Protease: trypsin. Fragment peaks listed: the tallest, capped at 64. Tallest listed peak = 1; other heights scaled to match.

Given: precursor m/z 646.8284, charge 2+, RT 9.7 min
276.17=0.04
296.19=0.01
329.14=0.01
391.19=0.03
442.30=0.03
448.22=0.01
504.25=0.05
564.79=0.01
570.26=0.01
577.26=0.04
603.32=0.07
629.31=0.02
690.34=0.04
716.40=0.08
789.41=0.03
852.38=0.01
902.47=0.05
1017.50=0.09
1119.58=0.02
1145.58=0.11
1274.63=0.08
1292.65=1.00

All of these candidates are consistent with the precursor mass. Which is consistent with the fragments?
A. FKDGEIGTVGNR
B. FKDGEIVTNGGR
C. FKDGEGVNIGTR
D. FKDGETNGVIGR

(B)
Matched b and y ions: 10 for A, 12 for B, 8 for C and 8 for D.

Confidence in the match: 0.99
Fragment assignments: 276.17 is b2 | 391.19 is b3 | 448.22 is b4 | 504.25 is y5 | 564.79 is y11-NH3++ | 577.26 is b5 | 603.32 is y6 | 690.34 is b6 | 716.40 is y7 | 789.41 is b7 | 902.47 is y9 | 1017.50 is y10 | 1145.58 is y11 | 1292.65 is p